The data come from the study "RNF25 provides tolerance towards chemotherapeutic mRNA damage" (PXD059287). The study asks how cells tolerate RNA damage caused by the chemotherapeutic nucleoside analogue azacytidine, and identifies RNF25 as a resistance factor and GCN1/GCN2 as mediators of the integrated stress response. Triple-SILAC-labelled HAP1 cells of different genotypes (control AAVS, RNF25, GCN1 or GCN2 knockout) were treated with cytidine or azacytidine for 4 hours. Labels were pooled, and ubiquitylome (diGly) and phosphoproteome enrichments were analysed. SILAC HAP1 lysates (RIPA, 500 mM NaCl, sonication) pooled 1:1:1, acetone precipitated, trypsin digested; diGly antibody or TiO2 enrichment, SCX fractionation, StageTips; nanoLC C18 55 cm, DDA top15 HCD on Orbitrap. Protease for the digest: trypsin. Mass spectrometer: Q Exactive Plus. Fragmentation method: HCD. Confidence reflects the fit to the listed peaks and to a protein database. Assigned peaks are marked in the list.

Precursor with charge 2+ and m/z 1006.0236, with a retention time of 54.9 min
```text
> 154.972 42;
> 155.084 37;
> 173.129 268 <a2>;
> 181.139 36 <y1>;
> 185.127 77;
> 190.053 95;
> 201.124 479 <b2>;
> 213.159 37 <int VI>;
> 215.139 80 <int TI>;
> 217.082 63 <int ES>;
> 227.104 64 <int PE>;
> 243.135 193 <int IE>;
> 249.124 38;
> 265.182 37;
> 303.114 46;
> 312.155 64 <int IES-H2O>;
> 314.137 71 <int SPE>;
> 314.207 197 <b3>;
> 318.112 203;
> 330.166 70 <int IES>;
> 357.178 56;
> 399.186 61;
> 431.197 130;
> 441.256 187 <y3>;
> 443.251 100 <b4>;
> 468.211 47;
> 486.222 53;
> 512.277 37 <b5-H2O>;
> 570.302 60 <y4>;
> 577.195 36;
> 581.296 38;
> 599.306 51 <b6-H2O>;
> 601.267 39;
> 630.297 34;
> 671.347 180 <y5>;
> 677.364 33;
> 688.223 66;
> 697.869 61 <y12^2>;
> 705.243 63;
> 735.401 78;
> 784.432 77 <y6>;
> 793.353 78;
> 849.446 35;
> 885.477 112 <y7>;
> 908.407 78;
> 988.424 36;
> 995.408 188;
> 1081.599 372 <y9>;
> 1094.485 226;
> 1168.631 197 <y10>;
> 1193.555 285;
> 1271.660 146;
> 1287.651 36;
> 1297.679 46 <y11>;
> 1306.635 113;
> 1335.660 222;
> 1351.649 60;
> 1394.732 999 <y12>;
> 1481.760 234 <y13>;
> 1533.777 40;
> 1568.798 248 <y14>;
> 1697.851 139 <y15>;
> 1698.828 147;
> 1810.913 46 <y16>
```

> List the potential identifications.
TVIESSPESPVTITEPYR[+6.0201] [0.99]

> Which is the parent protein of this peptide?
Gem-associated protein 5 (GEMIN5, Q8TEQ6), residues 616 to 633.

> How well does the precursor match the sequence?
The deviation from the calculated m/z of 1006.0199 is +3.7 ppm.

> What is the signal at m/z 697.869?
Identity of m/z 697.869: y12^2 - the last 12 residues (PESPVTITEPYR), charge 2+.